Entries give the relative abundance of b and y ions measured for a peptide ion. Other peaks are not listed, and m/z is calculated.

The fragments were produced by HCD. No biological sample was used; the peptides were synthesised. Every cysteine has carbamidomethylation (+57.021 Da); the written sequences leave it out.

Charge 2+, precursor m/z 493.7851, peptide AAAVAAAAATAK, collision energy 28
143.081 ... 299 b(2)
147.113 ... 147 y(1)
214.119 ... 541 b(3)
313.187 ... 249 b(4)
384.224 ... 114 b(5)
455.261 ... 41 b(6)
461.272 ... 94 y(5)
526.298 ... 38 b(7)
532.309 ... 180 y(6)
603.346 ... 462 y(7)
674.383 ... 1000 y(8)
773.452 ... 235 y(9)
844.489 ... 214 y(10)

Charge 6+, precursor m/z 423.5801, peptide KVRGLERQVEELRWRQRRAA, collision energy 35
161.092 ... 23 y(2)
201.122 ... 33 y(5)+++
228.171 ... 11 b(2)
280.512 ... 9 b(7)+++
301.180 ... 27 y(5)++
315.183 ... 20 y(7)+++
317.193 ... 29 y(3)
342.214 ... 18 b(6)++
356.221 ... 97 b(9)+++
379.231 ... 12 y(6)++
399.235 ... 593 b(10)+++
404.911 ... 1000 y(9)+++
442.249 ... 141 b(11)+++
447.925 ... 125 y(10)+++
472.270 ... 80 y(7)++
473.294 ... 48 y(4)
490.939 ... 97 y(11)+++
523.962 ... 86 y(12)+++
566.648 ... 54 y(13)+++
598.349 ... 38 b(10)++

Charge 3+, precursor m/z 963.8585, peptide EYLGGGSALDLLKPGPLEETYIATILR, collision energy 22
175.119 ... 71 y(1)
293.113 ... 440 b(2)
406.197 ... 181 b(3)
463.219 ... 76 b(4)
502.335 ... 65 y(4)
520.240 ... 40 b(5)
573.372 ... 97 y(5)
577.262 ... 48 b(6)
664.294 ... 66 b(7)
686.456 ... 95 y(6)
735.331 ... 93 b(8)
784.920 ... 38 b(16)++
786.935 ... 1000 y(14)++
848.415 ... 83 b(9)
849.519 ... 55 y(7)
850.983 ... 703 y(15)++
907.525 ... 299 y(16)++
950.567 ... 74 y(8)
1021.580 ... 463 y(18)++
1076.526 ... 70 b(11)
1078.122 ... 372 y(19)++
1079.609 ... 108 y(9)
1113.641 ... 210 y(20)++
1185.668 ... 131 y(22)++
1189.610 ... 142 b(12)
1208.652 ... 58 y(10)
1214.178 ... 240 y(23)++
1242.689 ... 679 y(24)++
1299.231 ... 166 y(25)++
1317.705 ... 122 b(13)
1572.863 ... 77 y(14)

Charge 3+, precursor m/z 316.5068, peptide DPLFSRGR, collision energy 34
175.119 ... 595 y(1)
194.624 ... 26 y(3)++
213.087 ... 44 b(2)
232.140 ... 91 y(2)
238.140 ... 219 y(4)++
311.675 ... 916 y(5)++
358.690 ... 80 b(6)++
368.217 ... 1000 y(6)++
416.743 ... 160 y(7)++
475.274 ... 59 y(4)
622.342 ... 48 y(5)

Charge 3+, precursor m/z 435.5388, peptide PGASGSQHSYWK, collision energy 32
147.113 ... 1000 y(1)
155.081 ... 730 b(2)
226.119 ... 328 b(3)
313.151 ... 113 b(4)
333.192 ... 771 y(2)
360.677 ... 343 y(5)++
361.664 ... 284 b(8)++
370.172 ... 119 b(5)
405.180 ... 467 b(9)++
424.706 ... 29 y(6)++
457.204 ... 81 b(6)
468.222 ... 154 y(7)++
486.712 ... 78 b(10)++
496.255 ... 312 y(3)
496.733 ... 318 y(8)++
540.249 ... 899 y(9)++
575.767 ... 252 y(10)++
579.752 ... 36 b(11)++
583.287 ... 742 y(4)
585.263 ... 199 b(7)
604.278 ... 694 y(11)++
720.346 ... 524 y(5)
722.322 ... 57 b(8)
809.354 ... 59 b(9)
848.405 ... 93 y(6)
935.437 ... 123 y(7)
972.417 ... 49 b(10)
992.458 ... 224 y(8)
1079.490 ... 250 y(9)

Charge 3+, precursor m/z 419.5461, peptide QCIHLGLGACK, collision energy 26
147.113 ... 89 y(1)
189.594 ... 23 y(3)++
218.105 ... 84 y(4)++
270.123 ... 30 b(4)++
274.647 ... 68 y(5)++
289.096 ... 85 b(2)
307.143 ... 230 y(2)
326.665 ... 20 b(5)++
355.176 ... 29 b(6)++
359.699 ... 63 y(7)++
378.181 ... 112 y(3)
402.181 ... 31 b(3)
411.718 ... 4 b(7)++
428.229 ... 422 y(8)++
435.202 ... 1000 y(4)
440.229 ... 7 b(8)++
475.747 ... 21 b(9)++
484.771 ... 318 y(9)++
539.240 ... 111 b(4)
548.286 ... 237 y(5)
555.763 ... 24 b(10)++
564.786 ... 152 y(10)++
605.308 ... 628 y(6)
652.324 ... 4 b(5)
709.345 ... 22 b(6)
718.392 ... 222 y(7)
822.429 ... 11 b(7)
855.451 ... 32 y(8)
950.488 ... 4 b(9)

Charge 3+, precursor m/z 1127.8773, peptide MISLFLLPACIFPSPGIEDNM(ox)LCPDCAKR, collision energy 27
175.119 ... 205 y(1)
245.132 ... 170 b(2)
303.214 ... 22 y(2)
332.164 ... 325 b(3)
445.248 ... 82 b(4)
534.282 ... 178 y(4)
592.316 ... 339 b(5)
705.400 ... 430 b(6)
746.361 ... 204 y(6)
818.484 ... 186 b(7)
896.395 ... 101 y(15)++
906.392 ... 88 y(7)
988.437 ... 129 y(17)++
1061.971 ... 122 y(18)++
1118.513 ... 47 y(19)++
1280.554 ... 76 y(10)
1282.574 ... 1000 y(22)++
1339.116 ... 204 y(23)++
1395.658 ... 108 y(24)++

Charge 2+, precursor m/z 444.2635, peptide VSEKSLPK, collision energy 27
147.113 ... 100 y(1)
187.108 ... 196 b(2)
244.166 ... 375 y(2)
286.692 ... 10 y(5)++
316.150 ... 14 b(3)
322.684 ... 4 b(6)++
351.213 ... 72 y(6)++
371.211 ... 10 b(7)++
394.729 ... 1000 y(7)++
531.277 ... 37 b(5)
572.377 ... 192 y(5)
644.361 ... 234 b(6)
701.419 ... 411 y(6)
741.414 ... 44 b(7)
788.451 ... 783 y(7)

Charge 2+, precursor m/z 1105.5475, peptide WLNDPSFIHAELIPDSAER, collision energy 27
175.119 ... 75 y(1)
300.171 ... 92 b(2)
375.199 ... 34 y(3)
414.214 ... 45 b(3)
462.231 ... 324 y(4)
529.241 ... 164 b(4)
619.312 ... 58 y(11)++
674.310 ... 881 y(6)
787.394 ... 193 y(7)
841.431 ... 1000 y(15)++
860.394 ... 45 b(7)
898.944 ... 73 y(16)++
900.479 ... 117 y(8)
955.966 ... 146 y(17)++
973.478 ... 119 b(8)
1018.492 ... 41 b(18)++
1029.521 ... 151 y(9)
1100.558 ... 243 y(10)
1110.537 ... 125 b(9)
1181.574 ... 96 b(10)
1237.617 ... 421 y(11)
1310.616 ... 39 b(11)
1350.701 ... 123 y(12)
1423.700 ... 91 b(12)
1497.770 ... 51 y(13)
1536.785 ... 278 b(13)
1681.854 ... 188 y(15)
1748.864 ... 70 b(15)

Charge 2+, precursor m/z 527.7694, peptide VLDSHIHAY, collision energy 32
182.081 ... 934 y(1)
213.160 ... 339 b(2)
253.118 ... 312 y(2)
320.664 ... 39 y(5)++
328.187 ... 85 b(3)
364.180 ... 176 y(6)++
390.177 ... 823 y(3)
401.714 ... 266 b(7)++
421.693 ... 253 y(7)++
437.233 ... 82 b(8)++
478.235 ... 486 y(8)++
503.261 ... 224 y(4)
552.278 ... 110 b(5)
640.320 ... 138 y(5)
665.362 ... 169 b(6)
727.352 ... 320 y(6)
802.421 ... 176 b(7)
842.379 ... 1000 y(7)
873.458 ... 104 b(8)
955.463 ... 351 y(8)

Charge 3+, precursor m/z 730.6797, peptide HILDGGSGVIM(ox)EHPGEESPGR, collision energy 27
175.119 ... 3 y(1)
251.150 ... 196 b(2)
329.193 ... 9 y(3)
364.234 ... 21 b(3)
414.696 ... 10 y(8)++
416.225 ... 19 y(4)
418.717 ... 2 b(9)++
475.259 ... 3 b(10)++
479.261 ... 21 b(4)
483.225 ... 10 y(9)++
536.283 ... 2 b(5)
545.268 ... 9 y(5)
593.304 ... 3 b(6)
621.264 ... 4 y(11)++
674.310 ... 2 y(6)
677.806 ... 9 y(12)++
680.336 ... 3 b(7)
681.827 ... 46 b(13)++
727.341 ... 8 y(13)++
730.354 ... 99 b(14)++
731.332 ... 1000 y(7)
737.358 ... 2 b(8)
755.851 ... 10 y(14)++
758.864 ... 3 b(15)++
799.367 ... 6 y(15)++
827.878 ... 10 y(16)++
828.385 ... 121 y(8)
836.426 ... 12 b(9)
856.389 ... 75 y(17)++
887.907 ... 8 b(17)++
913.902 ... 69 y(18)++
931.423 ... 3 b(18)++
949.510 ... 9 b(10)
965.444 ... 39 y(9)
970.444 ... 315 y(19)++
1026.986 ... 35 y(20)++
1094.486 ... 8 y(10)
1096.546 ... 3 b(11)
1225.588 ... 10 b(12)
1241.521 ... 3 y(11)
1354.606 ... 4 y(12)